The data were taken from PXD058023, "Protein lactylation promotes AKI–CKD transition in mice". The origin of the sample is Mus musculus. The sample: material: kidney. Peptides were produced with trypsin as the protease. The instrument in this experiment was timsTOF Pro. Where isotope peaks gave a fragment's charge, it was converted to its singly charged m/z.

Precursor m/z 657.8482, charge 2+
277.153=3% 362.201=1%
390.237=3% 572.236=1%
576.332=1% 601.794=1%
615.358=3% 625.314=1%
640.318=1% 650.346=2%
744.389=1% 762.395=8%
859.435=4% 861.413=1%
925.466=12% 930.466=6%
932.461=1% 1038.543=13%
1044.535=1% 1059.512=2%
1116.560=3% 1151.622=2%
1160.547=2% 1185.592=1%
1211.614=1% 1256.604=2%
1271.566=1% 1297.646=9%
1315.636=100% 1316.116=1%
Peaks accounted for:
m/z 362.20: y4
m/z 576.33: y5 +K[hydroxyisobutyryl]
m/z 762.40: y7 +GE
m/z 925.47: y8 +Y
m/z 1038.54: y9 +L
m/z 1151.62: y10 +L
m/z 277.15: b2 +YL
m/z 390.24: b3 +L
m/z 744.39: y7-18
Putative peptide: YLLYGEK[hydroxyisobutyryl]GTGK
Match confidence: fairly confident
Other possibilities: none in contention
Mods: hydroxyisobutyrylation on K7; Formula: C61H95N13O19; Theoretical neutral mass: 1313.6867 Da; Precursor error: -3.7 ppm; Cleavages seen: 6 of 10